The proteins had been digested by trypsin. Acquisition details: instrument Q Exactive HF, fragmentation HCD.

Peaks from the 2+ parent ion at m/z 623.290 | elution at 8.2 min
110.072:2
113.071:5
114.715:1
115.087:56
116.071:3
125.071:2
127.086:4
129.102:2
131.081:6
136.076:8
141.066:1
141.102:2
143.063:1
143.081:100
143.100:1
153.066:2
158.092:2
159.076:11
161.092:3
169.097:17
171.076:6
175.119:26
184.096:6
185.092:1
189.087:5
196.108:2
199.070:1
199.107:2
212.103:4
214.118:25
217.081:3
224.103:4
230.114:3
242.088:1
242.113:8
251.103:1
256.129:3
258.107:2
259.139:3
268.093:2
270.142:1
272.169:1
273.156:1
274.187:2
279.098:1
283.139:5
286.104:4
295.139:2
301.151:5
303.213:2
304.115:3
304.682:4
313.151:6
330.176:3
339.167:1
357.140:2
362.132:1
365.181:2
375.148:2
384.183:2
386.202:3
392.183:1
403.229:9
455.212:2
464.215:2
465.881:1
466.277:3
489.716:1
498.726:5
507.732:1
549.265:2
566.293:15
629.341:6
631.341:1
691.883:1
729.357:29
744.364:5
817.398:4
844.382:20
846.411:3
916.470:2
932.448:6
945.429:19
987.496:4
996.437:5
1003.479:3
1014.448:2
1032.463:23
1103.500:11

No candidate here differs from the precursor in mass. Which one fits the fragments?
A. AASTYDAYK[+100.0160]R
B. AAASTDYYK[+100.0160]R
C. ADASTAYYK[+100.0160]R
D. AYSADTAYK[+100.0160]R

Best fit: B
b and y ion matches: 6 for A, 11 for B, 5 for C and 3 for D.

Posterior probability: 0.99
Explained peaks: 175.119 [y1]; 403.229 [y2]; 566.293 [y3]; 729.357 [y4]; 844.382 [y5]; 945.429 [y6]; 1032.463 [y7]; 1103.500 [y8]; 143.081 [b2]; 214.118 [b3]; 301.151 [b4]; 158.092 [y1-NH3]; 386.202 [y2-NH3]; 549.265 [y3-NH3]; 464.215 [y6-H2O++]; 1014.448 [y7-H2O]; 507.732 [y7-H2O++]; 125.071 [b2-H2O]; 196.108 [b3-H2O]; 283.139 [b4-H2O]; 384.183 [b5-H2O]; 115.087 [a2]; 273.156 [a4]; 131.081 [internal AS-CO]; 141.066 [internal AS-H2O]; 159.076 [internal AS]; 161.092 [internal ST-CO]; 171.076 [internal ST-H2O]; 189.087 [internal ST]; 199.070 [internal TD-H2O]; 212.103 [internal AAS-H2O]; 217.081 [internal TD]; 230.114 [internal AAS]; 251.103 [internal DY-CO]; 279.098 [internal DY]; 286.104 [internal STD-H2O]; 304.115 [internal STD]; 375.148 [internal ASTD]; 392.183 [internal YK[+100.0160]]; 136.076 [Y immonium]